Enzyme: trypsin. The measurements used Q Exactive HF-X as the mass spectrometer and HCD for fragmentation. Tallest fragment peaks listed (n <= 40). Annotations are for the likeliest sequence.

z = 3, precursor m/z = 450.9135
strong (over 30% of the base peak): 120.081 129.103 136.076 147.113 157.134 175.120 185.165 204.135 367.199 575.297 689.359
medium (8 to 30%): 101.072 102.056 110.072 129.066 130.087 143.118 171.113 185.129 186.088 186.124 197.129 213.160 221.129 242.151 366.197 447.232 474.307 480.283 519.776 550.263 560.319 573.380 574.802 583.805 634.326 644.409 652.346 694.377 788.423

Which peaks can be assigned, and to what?
147.113 [y1 +K]; 204.135 [y2 +G]; 367.199 [y3 +Y]; 480.283 [y4 +I]; 694.377 [y6 +DV]; 519.776 [y9^2 +SEK]; 583.805 [y10^2 +Q]; 185.129 [b2 +AL]; 129.103 [y1-H2O]; 130.087 [y1-NH3]; 186.124 [y2-H2O]; 574.802 [y10-H2O^2]; 575.297 [y10-NH3^2]; 157.134 [a2]; 185.165 [internal VI-CO]; 213.160 [internal VI]; 242.151 [internal LQ]; 101.072 [immonium Q]; 102.056 [immonium E]; 136.076 [immonium Y]

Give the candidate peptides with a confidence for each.
ALQSEKDVIYGK
Posterior probability: 99%
Other candidates: none